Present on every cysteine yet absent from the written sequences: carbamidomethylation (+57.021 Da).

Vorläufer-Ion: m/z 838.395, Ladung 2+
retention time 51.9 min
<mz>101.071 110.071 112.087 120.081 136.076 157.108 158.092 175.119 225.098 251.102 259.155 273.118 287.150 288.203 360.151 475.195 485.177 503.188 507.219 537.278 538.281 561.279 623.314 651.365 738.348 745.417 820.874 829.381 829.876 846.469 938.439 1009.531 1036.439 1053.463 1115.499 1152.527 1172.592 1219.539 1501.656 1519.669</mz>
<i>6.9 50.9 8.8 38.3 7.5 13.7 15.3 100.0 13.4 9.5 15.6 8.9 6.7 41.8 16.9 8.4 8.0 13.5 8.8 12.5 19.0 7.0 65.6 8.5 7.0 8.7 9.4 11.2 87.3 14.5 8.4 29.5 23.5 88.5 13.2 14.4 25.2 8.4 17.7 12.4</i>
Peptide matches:
* RFQETFEDVFSDR | 0.99
Intensity explained: 66%
Taxon: Homo sapiens
Order not shown by the fragments: F2-E4, T5-E7, F10-D12
Labelled peaks: 175.119 [y1], 1053.463 [b8], 829.876 [p-NH3++], 623.314 [y5], 120.081 [imm(F)], 1036.439 [b8-NH3], 1501.656 [b12], 360.151 [y3-NH3], 158.092 [y1-NH3], 1152.527 [b9], 157.108 [y1-H2O], 1115.499 [y9], 1519.669 [y12], 829.381 [p-H2O++], 273.118 [y2-NH3], 112.087 [imm(R-NH3)], 507.219 [y4-NH3], 938.439 [b7], 561.279 [b4], 738.348 [y6], 101.071 [imm(Q)], 287.150 [b2-NH3]

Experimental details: organism=Homo sapiens. The sample: clinical group: histologically normal; time: adult; material: lung; extract: basic reversed-phase peptide fractionation; method: basic reversed-phase fractionation, LTQ Orbitrap Velos; fraction: 08. Peptides were generated by digestion with trypsin. The fragments were produced by HCD.